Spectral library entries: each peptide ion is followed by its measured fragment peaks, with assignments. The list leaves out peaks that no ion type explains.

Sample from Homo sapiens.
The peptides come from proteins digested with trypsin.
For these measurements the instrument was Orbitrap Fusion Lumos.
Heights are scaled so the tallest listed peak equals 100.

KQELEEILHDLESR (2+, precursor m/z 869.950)
BEGIN PEAKS
(262.15,75) y(2)
(368.19,43) b(3)-H2O
(504.28,85) y(4)
(619.31,43) y(5)
(756.36,83) y(6)
(982.51,48) y(8)
(1240.61,100) y(10)
(1353.70,60) y(11)
(1482.74,72) y(12)
(1483.76,84) y(12) iso1
END PEAKS
Confidence in the match: high

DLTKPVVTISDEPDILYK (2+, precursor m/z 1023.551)
BEGIN PEAKS
(201.12,32) a(2)
(212.14,18) internal-TK-H2O
(213.09,17) internal-PD
(229.12,28) b(2)
(230.15,70) internal-TK
(296.20,37) internal-PVV
(310.18,24) y(2)
(330.17,29) b(3)
(423.26,20) y(3)
(536.34,24) y(4)
(748.42,42) y(6)
(1079.52,23) y(9)
(1275.62,19) y(11)-H2O
(1293.63,39) y(11)
(1392.74,21) y(12)
(1588.84,100) y(14)
END PEAKS
Confidence in the match: high

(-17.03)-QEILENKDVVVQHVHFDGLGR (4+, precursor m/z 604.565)
BEGIN PEAKS
(237.13,14) internal-HV
(243.14,13) internal-EI
(326.17,18) a(3)
(354.17,32) b(3)
(365.19,24) internal-VQH
(401.20,16) y(7)(2+)
(402.24,53) y(4)
(464.26,16) internal-VVQH
(467.25,16) b(4)
(487.22,13) internal-ENKD
(517.27,26) y(5)
(519.27,50) y(9)(2+)
(574.29,32) y(10)-H2O(2+)
(574.79,57) y(10)-NH3(2+)
(583.29,23) y(10)(2+)
(607.32,12) y(16)(3+)
(607.66,21) y(16)(3+) iso1
(632.83,87) y(11)(2+)
(650.34,19) y(17)(3+)
(664.34,37) y(6)
(682.36,66) y(12)(2+)
(688.03,37) y(18)(3+)
(688.36,63) y(18)(3+) iso1
(731.90,18) y(13)(2+)
(789.41,34) y(14)(2+)
(801.40,100) y(7)
(900.47,42) y(8)
(953.46,91) b(8)
(1037.53,30) y(9)
(1052.52,53) b(9)
(1151.60,12) b(10)
END PEAKS
Confidence in the match: high